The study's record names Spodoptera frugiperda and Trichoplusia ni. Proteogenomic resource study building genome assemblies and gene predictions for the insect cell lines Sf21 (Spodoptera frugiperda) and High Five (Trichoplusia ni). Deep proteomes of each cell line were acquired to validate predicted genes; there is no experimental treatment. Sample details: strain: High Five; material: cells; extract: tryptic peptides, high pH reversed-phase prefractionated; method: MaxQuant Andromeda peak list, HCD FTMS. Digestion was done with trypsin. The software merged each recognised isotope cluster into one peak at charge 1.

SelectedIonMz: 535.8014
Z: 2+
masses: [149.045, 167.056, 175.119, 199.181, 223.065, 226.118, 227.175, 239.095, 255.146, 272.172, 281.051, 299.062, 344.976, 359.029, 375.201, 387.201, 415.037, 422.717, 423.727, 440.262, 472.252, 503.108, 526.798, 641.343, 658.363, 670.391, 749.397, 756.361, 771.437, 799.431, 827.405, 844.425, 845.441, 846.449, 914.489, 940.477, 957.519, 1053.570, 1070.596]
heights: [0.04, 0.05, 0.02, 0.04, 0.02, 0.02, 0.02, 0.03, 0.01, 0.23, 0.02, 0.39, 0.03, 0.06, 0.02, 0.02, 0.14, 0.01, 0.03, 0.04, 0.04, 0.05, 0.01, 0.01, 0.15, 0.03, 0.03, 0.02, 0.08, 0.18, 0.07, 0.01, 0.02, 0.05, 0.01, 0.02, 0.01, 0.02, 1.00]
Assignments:
y1	175.119
y2	272.172
y5	658.363
y6²⁺	387.201
y7	844.425
y7²⁺	422.717
y8	957.519
b2	227.175
b6	670.391
b7	799.431
y2-NH3	255.146
y5-NH3	641.343
y6-NH3	756.361
y7-NH3	827.405
y8-NH3	940.477
a2	199.181
a7	771.437
parent-H2O²⁺	526.798
parent	1070.596
Top candidate: LLADTREPR
Chance of being right: 99%
Mods: none
Precursor mass error: +0.2 ppm
Explained intensity: 64%
Backbone bonds with an ion: 7 of 8
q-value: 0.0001
Protein's organism: Trichoplusia ni
Precursor neutral mass: 1069.588 Da